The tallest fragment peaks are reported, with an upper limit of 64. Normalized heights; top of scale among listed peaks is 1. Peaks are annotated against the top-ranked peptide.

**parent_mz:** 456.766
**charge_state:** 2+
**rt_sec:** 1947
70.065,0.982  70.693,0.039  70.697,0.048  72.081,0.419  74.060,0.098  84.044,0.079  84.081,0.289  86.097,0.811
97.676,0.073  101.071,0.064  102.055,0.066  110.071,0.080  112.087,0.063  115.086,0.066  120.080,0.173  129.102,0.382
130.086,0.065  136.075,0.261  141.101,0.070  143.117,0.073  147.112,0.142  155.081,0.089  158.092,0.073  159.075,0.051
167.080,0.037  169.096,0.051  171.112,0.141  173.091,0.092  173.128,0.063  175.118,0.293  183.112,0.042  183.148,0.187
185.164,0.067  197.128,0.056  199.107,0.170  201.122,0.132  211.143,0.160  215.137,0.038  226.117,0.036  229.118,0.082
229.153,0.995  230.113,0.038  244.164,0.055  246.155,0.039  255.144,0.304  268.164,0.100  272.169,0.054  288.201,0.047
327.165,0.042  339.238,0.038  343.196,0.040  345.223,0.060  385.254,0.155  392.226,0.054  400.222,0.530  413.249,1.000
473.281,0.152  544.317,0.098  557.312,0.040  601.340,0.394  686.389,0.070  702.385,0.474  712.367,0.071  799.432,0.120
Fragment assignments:
175.118  y1 +R
246.155  y2 +A
345.223  y3 +V
473.281  y5 +GA
544.317  y6 +A
601.340  y7 +G
702.385  y8 +T
799.432  y9 +P
400.222  y9++
211.143  b2 +LP
158.092  y1-NH3
183.148  a2
143.117  AV-CO internal
159.075  TG internal
171.112  AV internal
199.107  PT internal
230.113  TGA internal
327.165  PTGA internal
70.065  P immonium
72.081  V immonium
74.060  T immonium
86.097  L/I immonium
112.087  R-NH3 immonium
First choice: LPTGAGAVAR
Conf.: firm, 99%
Chemical formula: C39H69N13O12
Calculated mass: 911.5189 Da
Intensity explained: 49%
Bonds covered: 8 of 9
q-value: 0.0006
Observed mass: 911.517 Da
Order not shown by the fragments: G6-A7

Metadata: Protease: trypsin. The mass spectrometer used was Q Exactive Plus, with HCD as the fragmentation method.